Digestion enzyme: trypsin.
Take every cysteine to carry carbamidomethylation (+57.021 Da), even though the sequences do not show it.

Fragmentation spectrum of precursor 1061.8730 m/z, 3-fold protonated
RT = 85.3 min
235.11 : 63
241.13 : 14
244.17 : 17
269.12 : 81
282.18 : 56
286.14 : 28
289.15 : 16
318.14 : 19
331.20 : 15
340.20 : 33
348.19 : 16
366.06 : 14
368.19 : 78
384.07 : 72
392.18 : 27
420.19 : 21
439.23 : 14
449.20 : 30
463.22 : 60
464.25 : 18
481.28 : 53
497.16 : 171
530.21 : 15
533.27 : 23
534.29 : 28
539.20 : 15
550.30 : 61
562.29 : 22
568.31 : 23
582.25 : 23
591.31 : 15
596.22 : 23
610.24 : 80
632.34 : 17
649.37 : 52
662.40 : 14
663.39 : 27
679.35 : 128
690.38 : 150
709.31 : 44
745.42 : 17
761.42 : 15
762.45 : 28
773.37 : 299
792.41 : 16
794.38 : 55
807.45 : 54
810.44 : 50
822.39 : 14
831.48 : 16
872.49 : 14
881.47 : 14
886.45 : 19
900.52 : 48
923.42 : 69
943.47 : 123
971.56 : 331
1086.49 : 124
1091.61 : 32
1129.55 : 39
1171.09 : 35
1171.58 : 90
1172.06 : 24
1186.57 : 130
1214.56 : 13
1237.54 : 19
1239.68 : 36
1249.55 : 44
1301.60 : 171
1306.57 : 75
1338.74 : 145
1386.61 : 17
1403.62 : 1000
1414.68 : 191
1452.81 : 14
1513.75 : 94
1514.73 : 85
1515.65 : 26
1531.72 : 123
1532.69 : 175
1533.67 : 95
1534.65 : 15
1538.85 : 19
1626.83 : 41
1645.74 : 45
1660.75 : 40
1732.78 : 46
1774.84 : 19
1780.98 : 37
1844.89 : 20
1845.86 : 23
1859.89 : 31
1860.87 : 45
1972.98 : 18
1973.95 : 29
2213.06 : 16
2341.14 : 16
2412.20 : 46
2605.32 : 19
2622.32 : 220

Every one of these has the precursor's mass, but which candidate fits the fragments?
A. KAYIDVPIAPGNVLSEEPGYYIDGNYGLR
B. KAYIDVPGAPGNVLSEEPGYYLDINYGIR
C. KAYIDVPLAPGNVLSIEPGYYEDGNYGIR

(C)
Totals of matched b and y ions: 14 for A, 2 for B and 18 for C.

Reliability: very high
Matched peaks:
679.35 → y6
794.38 → y7
923.42 → y8
1086.49 → y9
1249.55 → y10
1306.57 → y11
1403.62 → y12
1732.78 → y15
1845.86 → y16
2213.06 → y20
591.31 → b5
690.38 → b6
900.52 → b8
971.56 → b9
1239.68 → b12
1338.74 → b13
1538.85 → b15
1780.98 → b17
1515.65 → y13-NH3
761.42 → b15-NH3²⁺
235.11 → int. AY
269.12 → int. PGN
282.18 → int. PLA
318.14 → int. PGY
348.19 → int. AYI
368.19 → int. PGNV
392.18 → int. YID
463.22 → int. AYID
481.28 → int. PGNVL
550.30 → int. PLAPGN
568.31 → int. PGNVLS